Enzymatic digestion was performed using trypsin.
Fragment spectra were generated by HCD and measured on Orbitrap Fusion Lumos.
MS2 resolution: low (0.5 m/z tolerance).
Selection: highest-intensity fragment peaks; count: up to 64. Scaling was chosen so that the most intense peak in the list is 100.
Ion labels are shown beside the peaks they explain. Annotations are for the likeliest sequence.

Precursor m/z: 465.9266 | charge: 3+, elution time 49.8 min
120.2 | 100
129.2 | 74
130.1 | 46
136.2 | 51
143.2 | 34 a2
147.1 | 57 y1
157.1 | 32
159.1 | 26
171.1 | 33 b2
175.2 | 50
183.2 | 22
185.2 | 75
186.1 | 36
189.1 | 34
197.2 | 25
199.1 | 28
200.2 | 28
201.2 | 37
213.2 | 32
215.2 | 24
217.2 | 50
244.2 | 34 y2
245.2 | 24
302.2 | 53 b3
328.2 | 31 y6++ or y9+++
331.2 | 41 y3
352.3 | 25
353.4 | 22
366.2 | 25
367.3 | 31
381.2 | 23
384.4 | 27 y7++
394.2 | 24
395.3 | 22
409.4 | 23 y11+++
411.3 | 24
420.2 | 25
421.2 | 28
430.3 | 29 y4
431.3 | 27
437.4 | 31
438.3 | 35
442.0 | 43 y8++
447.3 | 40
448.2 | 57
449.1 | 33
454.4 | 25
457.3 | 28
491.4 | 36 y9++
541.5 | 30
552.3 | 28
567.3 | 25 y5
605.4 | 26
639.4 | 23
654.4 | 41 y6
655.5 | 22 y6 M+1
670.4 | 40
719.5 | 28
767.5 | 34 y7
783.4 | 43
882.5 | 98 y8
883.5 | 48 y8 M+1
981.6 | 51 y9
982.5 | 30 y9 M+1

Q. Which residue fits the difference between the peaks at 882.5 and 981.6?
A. The peaks are 99.1 apart, matching valine (V) with residue mass 99.1.

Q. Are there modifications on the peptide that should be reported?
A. Negative.

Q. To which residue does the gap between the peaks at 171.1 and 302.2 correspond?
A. For a gap of 131.1, the match is methionine (M), with residue mass 131.0.

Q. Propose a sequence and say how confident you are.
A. LGMLVDLSHVSPK (0.99)

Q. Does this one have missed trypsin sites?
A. Zero missed sites.

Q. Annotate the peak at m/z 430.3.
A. Peak at m/z 430.3, assigned y4: the last 4 residues (VSPK), charge 1+.

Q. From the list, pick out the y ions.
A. y1, y2, y3, y4, y5, y6, y7, y8, y9 and y11.

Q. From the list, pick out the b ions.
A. b2 and b3.